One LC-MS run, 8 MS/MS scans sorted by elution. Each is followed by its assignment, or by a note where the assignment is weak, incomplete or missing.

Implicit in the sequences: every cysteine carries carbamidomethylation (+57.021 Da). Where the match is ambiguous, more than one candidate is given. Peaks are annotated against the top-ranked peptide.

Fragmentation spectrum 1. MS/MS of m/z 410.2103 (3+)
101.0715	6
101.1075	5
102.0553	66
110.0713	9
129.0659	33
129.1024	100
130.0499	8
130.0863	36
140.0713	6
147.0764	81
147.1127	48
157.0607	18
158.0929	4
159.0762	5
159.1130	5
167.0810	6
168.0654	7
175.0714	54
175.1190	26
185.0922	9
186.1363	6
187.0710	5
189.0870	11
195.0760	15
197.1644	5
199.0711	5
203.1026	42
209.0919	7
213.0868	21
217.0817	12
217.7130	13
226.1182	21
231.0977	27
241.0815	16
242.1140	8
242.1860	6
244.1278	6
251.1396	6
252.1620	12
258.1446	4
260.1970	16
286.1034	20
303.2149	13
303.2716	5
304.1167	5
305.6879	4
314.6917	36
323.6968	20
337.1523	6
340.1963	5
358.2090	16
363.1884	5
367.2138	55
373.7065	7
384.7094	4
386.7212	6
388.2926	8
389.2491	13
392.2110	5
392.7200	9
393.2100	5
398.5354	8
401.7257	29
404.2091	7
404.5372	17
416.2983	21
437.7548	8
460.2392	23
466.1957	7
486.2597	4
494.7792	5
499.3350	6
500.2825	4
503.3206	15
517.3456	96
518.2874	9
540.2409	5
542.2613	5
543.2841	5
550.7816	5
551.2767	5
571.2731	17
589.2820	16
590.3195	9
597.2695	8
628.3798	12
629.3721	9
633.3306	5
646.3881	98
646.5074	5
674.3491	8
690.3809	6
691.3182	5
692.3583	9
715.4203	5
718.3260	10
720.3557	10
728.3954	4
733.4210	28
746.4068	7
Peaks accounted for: 147.1127 y(1), 260.1970 y(2), 388.2926 y(3), 503.3206 y(4), 252.1620 y(4) 2+, 746.4068 y(7), 373.7065 y(7) 2+, 437.7548 y(8) 2+, 494.7792 y(9) 2+, 241.0815 b(2), 242.1140 b(4) 2+, 540.2409 b(5), 597.2695 b(6), 129.1024 y(1)-H2O, 130.0863 y(1)-NH3, 242.1860 y(2)-H2O, 186.1363 y(3)-NH3 2+, 728.3954 y(7)-H2O, 486.2597 y(9)-NH3 2+, 466.1957 b(4)-NH3, 102.0553 a(1), 213.0868 a(2), 404.2091 parent-H2O 3+, 404.5372 parent-NH3 3+, 101.1075 K immonium
Peptide: EE(-18.01)NKGGEDKLK
Assignment confidence: weak, 50%
Not ruled out: E(-18.01)ENKGGEDKLK (weak, 40%)
These differ only in where the modification sits.

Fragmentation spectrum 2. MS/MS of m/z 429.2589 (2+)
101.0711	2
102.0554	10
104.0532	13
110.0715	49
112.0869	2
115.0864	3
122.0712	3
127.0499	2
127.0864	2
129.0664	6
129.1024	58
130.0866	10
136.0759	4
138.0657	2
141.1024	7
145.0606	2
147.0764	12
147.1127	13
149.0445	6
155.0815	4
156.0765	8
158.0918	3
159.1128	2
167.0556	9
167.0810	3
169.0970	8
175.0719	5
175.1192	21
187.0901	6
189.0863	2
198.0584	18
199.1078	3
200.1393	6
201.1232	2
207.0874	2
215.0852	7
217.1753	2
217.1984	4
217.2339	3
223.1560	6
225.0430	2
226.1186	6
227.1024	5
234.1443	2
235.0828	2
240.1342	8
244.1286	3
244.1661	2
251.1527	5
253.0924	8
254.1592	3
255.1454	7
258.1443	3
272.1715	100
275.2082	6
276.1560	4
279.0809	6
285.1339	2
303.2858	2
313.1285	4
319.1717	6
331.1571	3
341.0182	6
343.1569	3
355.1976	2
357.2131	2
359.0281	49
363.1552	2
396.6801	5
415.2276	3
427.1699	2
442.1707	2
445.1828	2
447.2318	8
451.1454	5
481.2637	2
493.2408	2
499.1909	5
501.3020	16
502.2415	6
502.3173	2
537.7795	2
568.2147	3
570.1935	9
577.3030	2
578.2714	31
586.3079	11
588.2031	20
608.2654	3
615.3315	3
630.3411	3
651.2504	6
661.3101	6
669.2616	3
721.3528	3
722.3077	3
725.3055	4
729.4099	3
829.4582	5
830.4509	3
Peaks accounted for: 147.1127 y(1), 276.1560 y(2), 501.3020 y(4), 251.1527 y(4) 2+, 630.3411 y(5), 729.4099 y(6), 357.2131 b(3), 129.1024 y(1)-H2O, 130.0866 y(1)-NH3, 258.1443 y(2)-H2O, 355.1976 y(3)-H2O, 102.0554 E immonium
Peptide: KVEKPEK
Assignment confidence: weak, 55%
Not ruled out: n/a

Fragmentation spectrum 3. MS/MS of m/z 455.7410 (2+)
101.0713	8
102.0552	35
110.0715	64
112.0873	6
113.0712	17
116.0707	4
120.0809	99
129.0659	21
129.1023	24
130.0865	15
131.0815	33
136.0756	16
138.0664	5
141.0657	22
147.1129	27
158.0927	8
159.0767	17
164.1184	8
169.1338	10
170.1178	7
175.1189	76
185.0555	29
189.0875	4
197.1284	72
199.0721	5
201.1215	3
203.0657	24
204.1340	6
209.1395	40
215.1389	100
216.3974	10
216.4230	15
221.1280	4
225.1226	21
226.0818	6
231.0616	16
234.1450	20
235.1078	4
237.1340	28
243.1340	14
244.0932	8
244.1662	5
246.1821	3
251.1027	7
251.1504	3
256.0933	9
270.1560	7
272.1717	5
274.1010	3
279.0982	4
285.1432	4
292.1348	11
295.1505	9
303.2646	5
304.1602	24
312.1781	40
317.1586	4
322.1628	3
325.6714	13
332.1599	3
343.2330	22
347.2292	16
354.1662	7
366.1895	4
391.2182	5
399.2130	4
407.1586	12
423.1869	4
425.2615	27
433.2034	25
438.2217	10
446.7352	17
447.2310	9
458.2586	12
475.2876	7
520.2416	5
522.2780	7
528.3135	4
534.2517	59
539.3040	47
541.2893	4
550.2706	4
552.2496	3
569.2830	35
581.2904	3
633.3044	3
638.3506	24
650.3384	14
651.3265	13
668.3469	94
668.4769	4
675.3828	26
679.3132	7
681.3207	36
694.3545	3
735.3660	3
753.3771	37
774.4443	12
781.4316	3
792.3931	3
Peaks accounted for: 175.1189 y(1), 312.1781 y(2), 425.2615 y(3), 539.3040 y(4), 270.1560 y(4) 2+, 668.3469 y(5), 781.4316 y(6), 391.2182 y(6) 2+, 243.1340 b(2), 158.0927 y(1)-NH3, 295.1505 y(2)-NH3, 522.2780 y(4)-NH3, 650.3384 y(5)-H2O, 651.3265 y(5)-NH3, 325.6714 y(5)-H2O 2+, 225.1226 b(2)-H2O, 354.1662 b(3)-H2O, 581.2904 b(5)-H2O, 102.0552 a(1), 215.1389 a(2), 446.7352 parent-H2O 2+, 447.2310 parent-NH3 2+, 110.0715 H immonium, 112.0873 R-NH3 immonium
Peptide: EIENLHR
Assignment confidence: very strong, 99%
Not ruled out: n/a

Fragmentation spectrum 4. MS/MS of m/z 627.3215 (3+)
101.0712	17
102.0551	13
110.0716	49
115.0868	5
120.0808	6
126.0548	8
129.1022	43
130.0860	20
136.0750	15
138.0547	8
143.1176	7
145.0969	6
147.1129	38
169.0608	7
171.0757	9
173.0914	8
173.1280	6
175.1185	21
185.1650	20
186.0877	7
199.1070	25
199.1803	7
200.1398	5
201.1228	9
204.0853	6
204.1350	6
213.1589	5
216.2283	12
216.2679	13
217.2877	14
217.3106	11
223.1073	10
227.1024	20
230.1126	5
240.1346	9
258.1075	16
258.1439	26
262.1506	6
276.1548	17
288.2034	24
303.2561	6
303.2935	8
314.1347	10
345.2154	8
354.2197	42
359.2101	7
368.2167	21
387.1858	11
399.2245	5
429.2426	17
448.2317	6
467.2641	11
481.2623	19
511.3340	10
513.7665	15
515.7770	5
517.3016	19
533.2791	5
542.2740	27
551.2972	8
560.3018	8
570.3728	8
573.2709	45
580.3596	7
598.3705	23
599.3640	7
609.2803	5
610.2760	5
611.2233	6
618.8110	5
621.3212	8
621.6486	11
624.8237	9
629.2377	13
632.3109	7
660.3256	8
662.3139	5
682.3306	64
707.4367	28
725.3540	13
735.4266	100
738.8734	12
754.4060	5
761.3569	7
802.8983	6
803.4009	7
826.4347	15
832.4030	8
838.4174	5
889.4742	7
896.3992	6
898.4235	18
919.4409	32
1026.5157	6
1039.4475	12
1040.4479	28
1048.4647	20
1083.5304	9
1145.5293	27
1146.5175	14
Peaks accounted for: 147.1129 y(1), 276.1548 y(2), 517.3016 y(4), 761.3569 y(6), 832.4030 y(7), 919.4409 y(8), 1048.4647 y(9), 1145.5293 y(10), 573.2709 y(10) 2+, 511.3340 b(4), 598.3705 b(5), 735.4266 b(6), 368.2167 b(6) 2+, 481.2623 b(8) 2+, 560.3018 b(10) 2+, 624.8237 b(11) 2+, 682.3306 b(12) 2+, 738.8734 b(13) 2+, 802.8983 b(14) 2+, 129.1022 y(1)-H2O, 130.0860 y(1)-NH3, 258.1439 y(2)-H2O, 387.1858 y(3)-NH3, 580.3596 b(5)-H2O, 359.2101 b(6)-H2O 2+, 515.7770 b(9)-H2O 2+, 551.2972 b(10)-H2O 2+, 570.3728 a(5), 621.3212 parent-H2O 3+, 621.6486 parent-NH3 3+, 199.1070 internal PE-CO, 227.1024 internal PE, 230.1126 internal QE-CO, 258.1075 internal QE, 314.1347 internal PES, 629.2377 internal PESAED, 101.0712 Q immonium, 102.0551 E immonium, 110.0716 H immonium, 803.4009 b(14) 2+ iso1
Peptide: RLIQSHPESAEDLQEK
Assignment confidence: very strong, 99%
Not ruled out: n/a

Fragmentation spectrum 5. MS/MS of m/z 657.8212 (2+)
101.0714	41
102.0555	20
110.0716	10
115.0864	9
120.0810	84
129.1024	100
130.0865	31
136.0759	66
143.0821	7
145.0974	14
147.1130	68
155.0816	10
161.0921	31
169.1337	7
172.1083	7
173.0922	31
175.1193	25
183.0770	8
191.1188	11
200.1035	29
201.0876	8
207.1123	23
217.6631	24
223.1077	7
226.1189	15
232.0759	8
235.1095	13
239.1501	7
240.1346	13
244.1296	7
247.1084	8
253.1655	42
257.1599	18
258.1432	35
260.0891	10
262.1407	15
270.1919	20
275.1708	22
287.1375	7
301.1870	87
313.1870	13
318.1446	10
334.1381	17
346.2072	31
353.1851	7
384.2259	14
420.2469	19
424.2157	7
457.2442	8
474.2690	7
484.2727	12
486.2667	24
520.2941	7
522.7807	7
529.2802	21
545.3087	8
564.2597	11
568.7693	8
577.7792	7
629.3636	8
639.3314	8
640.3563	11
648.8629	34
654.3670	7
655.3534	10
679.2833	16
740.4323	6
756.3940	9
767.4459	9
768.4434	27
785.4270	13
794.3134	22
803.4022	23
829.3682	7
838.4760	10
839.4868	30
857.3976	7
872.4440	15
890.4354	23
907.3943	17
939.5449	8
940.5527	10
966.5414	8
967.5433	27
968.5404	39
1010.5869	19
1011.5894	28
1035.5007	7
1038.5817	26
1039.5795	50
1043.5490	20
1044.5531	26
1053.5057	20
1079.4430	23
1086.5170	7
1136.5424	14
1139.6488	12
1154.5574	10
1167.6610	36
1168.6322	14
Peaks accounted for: 161.0921 y(2), 262.1407 y(3), 829.3682 y(8), 486.2667 b(5), 803.4022 b(8), 890.4354 b(9), 1053.5057 b(10), 1154.5574 b(11), 577.7792 b(11) 2+, 143.0821 y(2)-H2O, 244.1296 y(3)-H2O, 1035.5007 b(10)-H2O, 1136.5424 b(11)-H2O, 568.7693 b(11)-H2O 2+, 101.0714 Q immonium, 136.0759 Y immonium
Peptide: KTGQAPGYSYTAA
Assignment confidence: moderate, 70%
Not ruled out: n/a

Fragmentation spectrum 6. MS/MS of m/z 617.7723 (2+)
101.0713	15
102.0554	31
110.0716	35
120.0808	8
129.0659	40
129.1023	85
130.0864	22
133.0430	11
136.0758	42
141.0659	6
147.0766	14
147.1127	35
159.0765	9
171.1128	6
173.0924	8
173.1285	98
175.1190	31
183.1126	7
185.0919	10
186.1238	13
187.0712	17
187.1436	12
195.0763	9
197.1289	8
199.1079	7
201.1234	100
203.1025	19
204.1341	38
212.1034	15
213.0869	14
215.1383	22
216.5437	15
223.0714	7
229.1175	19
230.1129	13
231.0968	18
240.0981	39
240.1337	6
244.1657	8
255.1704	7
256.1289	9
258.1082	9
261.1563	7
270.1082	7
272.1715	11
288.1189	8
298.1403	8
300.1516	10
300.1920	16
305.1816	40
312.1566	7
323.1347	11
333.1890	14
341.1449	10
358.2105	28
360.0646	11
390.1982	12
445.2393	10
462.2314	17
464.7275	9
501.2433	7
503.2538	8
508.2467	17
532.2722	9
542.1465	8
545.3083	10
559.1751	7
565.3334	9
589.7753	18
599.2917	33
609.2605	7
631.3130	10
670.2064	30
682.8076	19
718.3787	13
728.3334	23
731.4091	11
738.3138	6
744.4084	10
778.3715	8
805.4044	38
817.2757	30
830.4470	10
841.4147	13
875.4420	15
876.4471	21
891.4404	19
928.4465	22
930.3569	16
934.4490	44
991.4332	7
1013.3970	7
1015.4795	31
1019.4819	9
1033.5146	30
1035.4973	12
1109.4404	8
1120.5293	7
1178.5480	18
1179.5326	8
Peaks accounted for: 147.1127 y(1), 204.1341 y(2), 305.1816 y(3), 565.3334 y(5), 159.0765 b(2), 670.2064 b(7), 817.2757 b(8), 930.3569 b(9), 129.1023 y(1)-H2O, 130.0864 y(1)-NH3, 186.1238 y(2)-H2O, 141.0659 b(2)-H2O, 1013.3970 b(10)-H2O, 609.2605 parent-NH3 2+, 102.0554 E immonium, 120.0808 F immonium
Peptide: ASGGT(+79.97)SEFITGK
Assignment confidence: weak, 45%
Not ruled out: ASGGTS(+79.97)EFITGK (very weak, 25%); AS(+79.97)GGTSEFITGK (very weak, 5%)
These differ only in where the modification sits.

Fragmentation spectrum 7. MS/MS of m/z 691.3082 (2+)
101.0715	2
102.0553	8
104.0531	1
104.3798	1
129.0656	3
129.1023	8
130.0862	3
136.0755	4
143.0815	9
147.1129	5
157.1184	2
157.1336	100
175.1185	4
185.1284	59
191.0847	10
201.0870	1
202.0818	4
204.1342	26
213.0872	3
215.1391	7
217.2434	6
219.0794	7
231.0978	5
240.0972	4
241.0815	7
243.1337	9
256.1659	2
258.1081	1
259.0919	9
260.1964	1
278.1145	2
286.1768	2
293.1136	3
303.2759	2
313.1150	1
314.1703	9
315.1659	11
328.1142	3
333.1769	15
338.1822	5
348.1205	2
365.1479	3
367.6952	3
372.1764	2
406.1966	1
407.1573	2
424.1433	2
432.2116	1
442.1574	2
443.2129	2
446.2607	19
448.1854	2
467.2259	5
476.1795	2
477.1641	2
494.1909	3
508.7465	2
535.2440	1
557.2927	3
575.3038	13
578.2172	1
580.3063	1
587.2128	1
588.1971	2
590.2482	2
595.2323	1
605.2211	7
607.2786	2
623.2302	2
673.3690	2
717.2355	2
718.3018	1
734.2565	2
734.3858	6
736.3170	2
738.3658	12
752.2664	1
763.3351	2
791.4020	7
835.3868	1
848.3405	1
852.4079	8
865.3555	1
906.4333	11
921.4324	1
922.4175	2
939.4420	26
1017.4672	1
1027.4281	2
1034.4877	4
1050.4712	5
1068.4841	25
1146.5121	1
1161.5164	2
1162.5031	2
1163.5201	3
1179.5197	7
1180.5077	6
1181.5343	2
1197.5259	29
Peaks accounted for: 175.1185 y(1), 338.1822 y(2), 467.2259 y(3), 580.3063 y(4), 734.3858 y(6), 367.6952 y(6) 2+, 791.4020 y(7), 906.4333 y(8), 1034.4877 y(9), 1163.5201 y(10), 219.0794 b(2), 348.1205 b(3), 476.1795 b(4), 1017.4672 y(9)-NH3, 508.7465 y(9)-H2O 2+, 1146.5121 y(10)-NH3, 191.0847 a(2), 448.1854 a(4), 101.0715 Q immonium, 102.0553 E immonium, 104.0531 M immonium, 136.0755 Y immonium
Peptide: SMEQN(+0.98)GPGLEYR
Assignment confidence: strong, 90%
Not ruled out: n/a

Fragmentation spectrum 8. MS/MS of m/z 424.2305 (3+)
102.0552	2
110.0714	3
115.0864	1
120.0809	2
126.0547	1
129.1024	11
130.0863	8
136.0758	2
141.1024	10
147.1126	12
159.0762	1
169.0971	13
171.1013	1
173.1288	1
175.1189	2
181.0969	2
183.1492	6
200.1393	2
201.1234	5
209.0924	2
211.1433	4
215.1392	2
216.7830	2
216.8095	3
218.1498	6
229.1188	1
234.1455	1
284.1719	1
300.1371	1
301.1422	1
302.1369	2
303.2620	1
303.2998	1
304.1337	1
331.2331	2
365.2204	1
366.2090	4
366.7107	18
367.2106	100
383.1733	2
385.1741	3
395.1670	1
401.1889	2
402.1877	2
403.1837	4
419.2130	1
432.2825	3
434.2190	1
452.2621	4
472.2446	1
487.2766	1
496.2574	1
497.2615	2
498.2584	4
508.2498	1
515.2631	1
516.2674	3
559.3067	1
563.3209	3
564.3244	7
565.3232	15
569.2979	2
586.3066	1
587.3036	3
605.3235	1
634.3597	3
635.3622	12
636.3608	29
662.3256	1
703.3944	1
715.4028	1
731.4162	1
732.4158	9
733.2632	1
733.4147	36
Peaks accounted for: none
Peptide: no reliable match

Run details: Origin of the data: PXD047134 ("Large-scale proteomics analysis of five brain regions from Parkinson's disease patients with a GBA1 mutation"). The biological material was derived from Homo sapiens. The digest was prepared with trypsin. Instrument: Q Exactive HF, HCD.